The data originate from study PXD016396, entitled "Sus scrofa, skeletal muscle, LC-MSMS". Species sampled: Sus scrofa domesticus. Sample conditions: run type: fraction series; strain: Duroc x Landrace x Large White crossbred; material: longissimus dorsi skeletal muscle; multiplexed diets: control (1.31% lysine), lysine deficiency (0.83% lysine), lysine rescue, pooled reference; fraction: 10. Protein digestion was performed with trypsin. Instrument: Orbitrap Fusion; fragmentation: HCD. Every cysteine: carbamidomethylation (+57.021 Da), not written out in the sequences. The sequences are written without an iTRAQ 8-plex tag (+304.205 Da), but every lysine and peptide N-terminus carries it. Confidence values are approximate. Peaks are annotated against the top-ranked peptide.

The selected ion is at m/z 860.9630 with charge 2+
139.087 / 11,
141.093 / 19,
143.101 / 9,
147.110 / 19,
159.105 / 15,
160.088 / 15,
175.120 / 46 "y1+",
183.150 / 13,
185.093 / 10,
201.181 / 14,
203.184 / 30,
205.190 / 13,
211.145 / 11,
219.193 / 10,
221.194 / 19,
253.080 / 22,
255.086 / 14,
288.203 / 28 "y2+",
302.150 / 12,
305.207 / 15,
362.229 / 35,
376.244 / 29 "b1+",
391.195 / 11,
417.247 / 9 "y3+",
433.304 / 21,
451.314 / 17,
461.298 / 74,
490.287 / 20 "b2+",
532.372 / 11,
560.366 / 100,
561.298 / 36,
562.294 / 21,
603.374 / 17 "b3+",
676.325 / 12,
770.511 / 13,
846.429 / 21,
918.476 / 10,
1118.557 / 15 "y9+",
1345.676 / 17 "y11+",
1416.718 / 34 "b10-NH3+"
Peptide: ANLMQAEIEELR
Est. probability: 99%
PTMs: only the fixed ones; Monoisotopic mass: 1719.9132 Da; Cleavages seen: 6 of 11; Measured neutral mass: 1719.911 Da; Residues whose order the peaks leave open: M4-E9